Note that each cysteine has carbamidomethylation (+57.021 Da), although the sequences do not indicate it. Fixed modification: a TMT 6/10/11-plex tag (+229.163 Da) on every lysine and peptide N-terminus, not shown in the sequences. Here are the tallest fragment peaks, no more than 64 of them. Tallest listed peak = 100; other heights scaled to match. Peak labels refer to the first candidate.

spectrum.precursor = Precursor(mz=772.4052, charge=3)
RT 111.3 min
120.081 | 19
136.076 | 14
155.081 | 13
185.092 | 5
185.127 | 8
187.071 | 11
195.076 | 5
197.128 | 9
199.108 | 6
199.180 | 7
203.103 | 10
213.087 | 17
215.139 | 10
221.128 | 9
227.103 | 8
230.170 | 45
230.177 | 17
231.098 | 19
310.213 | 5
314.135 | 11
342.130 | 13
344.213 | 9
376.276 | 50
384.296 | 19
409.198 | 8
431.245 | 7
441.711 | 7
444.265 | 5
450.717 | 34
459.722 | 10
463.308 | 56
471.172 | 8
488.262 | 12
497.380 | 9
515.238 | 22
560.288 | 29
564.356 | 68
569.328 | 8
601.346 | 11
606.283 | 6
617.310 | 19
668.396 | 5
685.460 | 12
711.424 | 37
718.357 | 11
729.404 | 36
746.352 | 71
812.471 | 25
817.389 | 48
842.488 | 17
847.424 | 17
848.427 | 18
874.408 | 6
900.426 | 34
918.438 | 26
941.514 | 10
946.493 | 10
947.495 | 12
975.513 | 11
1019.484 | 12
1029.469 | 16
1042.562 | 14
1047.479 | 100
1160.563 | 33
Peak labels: {"immonium F": 120.081, "internal EG": 187.071, "internal IT-H2O": 197.128, "internal TE-CO": 203.103, "internal TE-H2O": 213.087, "internal IT": 215.139, "whole tag": 230.170, "internal TE": 231.098, "b1": 344.213, "y1": 376.276, "b2": 431.245, "y2": 463.308, "b3": 560.288, "y3": 564.356, "b4": 617.310, "y4": 711.424, "a5": 718.357, "b5": 746.352, "y5": 812.471, "b6": 817.389, "b7-H2O": 900.426, "b7": 918.438, "y6": 941.514, "a8": 1019.484, "b8-H2O": 1029.469, "y7": 1042.562, "b8": 1047.479, "b9": 1160.563}
Top candidate: NSEGEATELITETFTSK - 0.99
Mods: only the fixed ones | Formula: C94[13C]8H165N21[15N]2O37 | Theoretical neutral mass: 2314.1946 Da | Matched intensity: 66% | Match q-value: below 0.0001 | Observed mass: 2314.194 Da

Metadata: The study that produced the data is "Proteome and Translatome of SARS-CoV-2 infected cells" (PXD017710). The sample is from Homo sapiens. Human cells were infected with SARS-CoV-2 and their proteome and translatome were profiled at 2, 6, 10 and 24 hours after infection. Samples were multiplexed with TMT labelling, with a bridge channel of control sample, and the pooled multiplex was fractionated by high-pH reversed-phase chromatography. Experimental condition: run type: fraction series; material: cells; fraction: 3. Protease: trypsin. Spectra from Q Exactive HF, fragmentation method HCD.